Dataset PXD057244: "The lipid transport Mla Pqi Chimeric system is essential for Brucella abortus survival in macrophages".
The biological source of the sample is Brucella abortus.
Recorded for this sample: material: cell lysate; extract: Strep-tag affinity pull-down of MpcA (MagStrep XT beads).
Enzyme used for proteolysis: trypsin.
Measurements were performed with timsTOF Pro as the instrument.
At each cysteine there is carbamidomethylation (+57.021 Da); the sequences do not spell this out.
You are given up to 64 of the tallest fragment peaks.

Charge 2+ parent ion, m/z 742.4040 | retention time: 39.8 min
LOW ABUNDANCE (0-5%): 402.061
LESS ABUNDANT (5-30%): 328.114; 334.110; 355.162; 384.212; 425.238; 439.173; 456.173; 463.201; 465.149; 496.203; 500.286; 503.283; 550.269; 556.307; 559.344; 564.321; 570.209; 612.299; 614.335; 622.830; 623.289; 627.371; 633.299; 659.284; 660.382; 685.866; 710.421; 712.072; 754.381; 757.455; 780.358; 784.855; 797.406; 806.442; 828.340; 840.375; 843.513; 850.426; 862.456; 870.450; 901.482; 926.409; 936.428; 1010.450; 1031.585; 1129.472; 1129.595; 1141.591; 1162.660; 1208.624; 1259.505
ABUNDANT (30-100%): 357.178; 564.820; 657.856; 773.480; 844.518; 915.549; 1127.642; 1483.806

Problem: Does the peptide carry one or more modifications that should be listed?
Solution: No, there is none to report.

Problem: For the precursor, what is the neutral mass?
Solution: Subtract 1.00728 from the m/z and multiply the result by 2: 1482.793 Da.

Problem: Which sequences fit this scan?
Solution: LGADPDAALTEVIAK
How sure: 99%

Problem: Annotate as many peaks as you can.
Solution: y5 at 559.34, y7 at 773.48, y8 at 844.52, y9 at 915.55, y11 at 1127.64, y11(2+) at 564.32, y14(2+) at 685.87, b4 at 357.18, precursor at 1483.81, int. DPD at 328.11, int. PDAA at 355.16